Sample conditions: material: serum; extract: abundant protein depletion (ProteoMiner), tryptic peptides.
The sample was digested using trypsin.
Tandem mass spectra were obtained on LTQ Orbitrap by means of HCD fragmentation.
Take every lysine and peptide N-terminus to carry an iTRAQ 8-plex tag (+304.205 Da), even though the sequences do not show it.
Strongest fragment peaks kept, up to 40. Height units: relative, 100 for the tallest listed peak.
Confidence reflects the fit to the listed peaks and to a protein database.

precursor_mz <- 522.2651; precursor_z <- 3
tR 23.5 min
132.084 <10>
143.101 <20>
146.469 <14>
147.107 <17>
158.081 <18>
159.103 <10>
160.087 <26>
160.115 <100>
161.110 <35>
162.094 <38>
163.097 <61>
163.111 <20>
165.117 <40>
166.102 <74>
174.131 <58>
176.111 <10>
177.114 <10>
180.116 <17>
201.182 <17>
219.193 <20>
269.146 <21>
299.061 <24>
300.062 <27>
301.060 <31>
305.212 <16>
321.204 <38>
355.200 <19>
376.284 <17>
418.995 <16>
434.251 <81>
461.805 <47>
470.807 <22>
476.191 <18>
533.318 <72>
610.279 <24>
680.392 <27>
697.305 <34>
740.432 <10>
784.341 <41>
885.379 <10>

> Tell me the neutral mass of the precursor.
From (m/z − 1.00728) × 3 we get 1563.773 Da.

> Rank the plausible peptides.
EVFTSSSSSSSR [90%]

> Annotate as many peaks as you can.
434.251: b1, 533.318: b2, 784.341: y8, 697.305: y7, 680.392: b3, 610.279: y6, 305.212: cleaved tag, 885.379: y9

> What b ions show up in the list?
b1, b2 and b3.

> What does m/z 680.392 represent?
m/z 680.392 = b3; the first 3 residues (EVF), charge 1+.